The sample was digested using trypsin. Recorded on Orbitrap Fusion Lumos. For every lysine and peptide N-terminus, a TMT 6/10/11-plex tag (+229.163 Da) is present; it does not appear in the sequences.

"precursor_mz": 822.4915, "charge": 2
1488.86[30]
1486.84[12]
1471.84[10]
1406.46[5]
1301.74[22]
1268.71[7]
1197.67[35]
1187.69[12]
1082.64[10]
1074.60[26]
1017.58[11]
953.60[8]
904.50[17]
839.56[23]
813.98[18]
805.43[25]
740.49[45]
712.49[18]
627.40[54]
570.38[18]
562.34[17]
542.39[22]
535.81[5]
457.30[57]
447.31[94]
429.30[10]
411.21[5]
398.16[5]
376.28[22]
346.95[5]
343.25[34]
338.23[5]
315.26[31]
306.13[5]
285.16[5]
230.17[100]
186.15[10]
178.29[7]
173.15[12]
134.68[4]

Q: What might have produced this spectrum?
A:
1. LNLGLVNEDAK [99%]

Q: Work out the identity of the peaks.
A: {"230.17": "whole tag", "285.16": "NLG internal", "315.26": "a1+", "343.25": "b1+", "376.28": "y1+", "429.30": "a2+", "447.31": "y2+", "457.30": "b2+", "542.39": "a3+", "562.34": "y3+", "570.38": "b3+", "627.40": "b4+", "712.49": "a5+", "740.49": "b5+", "805.43": "y5+", "813.98": "precursor-NH3++", "839.56": "b6+", "904.50": "y6+", "953.60": "b7+", "1017.58": "y7+", "1074.60": "y8+", "1082.64": "b8+", "1187.69": "y9+", "1197.67": "b9+", "1268.71": "b10+", "1301.74": "y10+"}

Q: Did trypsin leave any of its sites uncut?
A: None.

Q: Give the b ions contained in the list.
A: b1, b2, b3, b4, b5, b6, b7, b8, b9 and b10.

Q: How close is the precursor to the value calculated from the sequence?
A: Calculated m/z 822.4903 implies an error of +1.5 ppm.

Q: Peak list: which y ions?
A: y1, y2, y3, y5, y6, y7, y8, y9 and y10.